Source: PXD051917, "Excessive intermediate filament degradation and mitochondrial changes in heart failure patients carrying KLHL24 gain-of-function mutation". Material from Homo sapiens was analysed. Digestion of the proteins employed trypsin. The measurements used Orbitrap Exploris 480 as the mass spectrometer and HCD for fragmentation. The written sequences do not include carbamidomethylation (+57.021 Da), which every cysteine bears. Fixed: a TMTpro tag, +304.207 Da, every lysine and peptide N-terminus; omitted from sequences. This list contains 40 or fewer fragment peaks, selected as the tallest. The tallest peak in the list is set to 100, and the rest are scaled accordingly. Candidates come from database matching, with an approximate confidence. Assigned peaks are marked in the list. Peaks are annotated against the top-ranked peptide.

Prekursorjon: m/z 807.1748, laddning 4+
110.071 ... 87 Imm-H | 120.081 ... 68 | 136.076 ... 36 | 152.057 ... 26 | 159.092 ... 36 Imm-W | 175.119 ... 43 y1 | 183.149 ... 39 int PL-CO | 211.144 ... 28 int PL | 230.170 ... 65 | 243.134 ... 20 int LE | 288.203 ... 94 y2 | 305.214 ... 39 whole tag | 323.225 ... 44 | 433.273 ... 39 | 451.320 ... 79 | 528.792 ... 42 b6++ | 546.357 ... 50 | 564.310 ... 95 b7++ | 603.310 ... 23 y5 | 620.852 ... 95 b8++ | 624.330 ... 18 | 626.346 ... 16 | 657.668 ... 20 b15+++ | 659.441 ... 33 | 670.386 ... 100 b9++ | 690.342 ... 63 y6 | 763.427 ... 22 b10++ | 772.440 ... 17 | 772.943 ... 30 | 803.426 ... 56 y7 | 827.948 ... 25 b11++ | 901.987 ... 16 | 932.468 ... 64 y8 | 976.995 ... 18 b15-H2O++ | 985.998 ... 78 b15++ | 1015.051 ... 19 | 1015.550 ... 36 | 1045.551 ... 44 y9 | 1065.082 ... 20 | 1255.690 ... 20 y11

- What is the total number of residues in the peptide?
  Residues: 26.

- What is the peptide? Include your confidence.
  REDLTHALVWEGGSDPLLELSAEDLR
Reliability: 99%

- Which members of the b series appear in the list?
  b6, b7, b8, b9, b10, b11 and b15.

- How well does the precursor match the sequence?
  Referenced to the computed m/z of 807.1732, the error is +1.9 ppm.

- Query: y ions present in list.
  y1, y2, y5, y6, y7, y8, y9 and y11.

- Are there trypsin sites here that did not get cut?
  1, C-terminal to R1.